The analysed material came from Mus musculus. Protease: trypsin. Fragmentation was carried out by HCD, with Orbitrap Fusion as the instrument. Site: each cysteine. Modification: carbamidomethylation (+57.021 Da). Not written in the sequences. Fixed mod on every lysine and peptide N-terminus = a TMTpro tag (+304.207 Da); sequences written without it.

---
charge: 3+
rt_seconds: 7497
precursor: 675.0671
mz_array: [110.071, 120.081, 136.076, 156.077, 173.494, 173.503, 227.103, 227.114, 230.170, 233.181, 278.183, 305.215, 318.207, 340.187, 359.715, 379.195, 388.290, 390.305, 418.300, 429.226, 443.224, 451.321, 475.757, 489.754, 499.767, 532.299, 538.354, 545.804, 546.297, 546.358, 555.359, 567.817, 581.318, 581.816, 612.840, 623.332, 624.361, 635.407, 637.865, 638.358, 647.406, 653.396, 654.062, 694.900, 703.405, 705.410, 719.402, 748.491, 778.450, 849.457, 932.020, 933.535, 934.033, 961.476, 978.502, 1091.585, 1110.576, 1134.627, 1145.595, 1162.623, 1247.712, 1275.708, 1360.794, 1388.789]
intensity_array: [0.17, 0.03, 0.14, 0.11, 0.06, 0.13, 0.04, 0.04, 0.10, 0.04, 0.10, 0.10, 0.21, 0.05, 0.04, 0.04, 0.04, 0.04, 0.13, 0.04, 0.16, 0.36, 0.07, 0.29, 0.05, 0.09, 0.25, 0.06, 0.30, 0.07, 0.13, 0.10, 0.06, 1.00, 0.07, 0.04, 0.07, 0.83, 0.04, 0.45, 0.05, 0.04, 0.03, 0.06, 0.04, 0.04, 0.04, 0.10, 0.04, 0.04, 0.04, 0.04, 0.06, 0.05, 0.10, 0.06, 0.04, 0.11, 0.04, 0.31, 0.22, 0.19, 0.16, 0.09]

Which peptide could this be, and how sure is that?
#1 RVCEEIAIIPSK | 99%

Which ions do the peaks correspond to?
y1 = 451.321; y2 = 538.354; y3 = 635.407; y3^2+ = 318.207; y4 = 748.491; b4 = 849.457; b5 = 978.502; b5^2+ = 489.754; b6 = 1091.585; b6^2+ = 546.297; b7 = 1162.623; b7^2+ = 581.816; b8 = 1275.708; b8^2+ = 638.358; b9 = 1388.789; b9^2+ = 694.900; b5-17 = 961.476; b7-17 = 1145.595; a7 = 1134.627; a8 = 1247.712; a9 = 1360.794; tag ion = 305.215

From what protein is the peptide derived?
Small ribosomal subunit protein eS17 (Rps17, P63276), residues 33 to 44.

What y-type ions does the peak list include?
y1, y2, y3 and y4.

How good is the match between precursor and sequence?
Compared with the calculated m/z (675.0670), the error amounts to +0.1 ppm.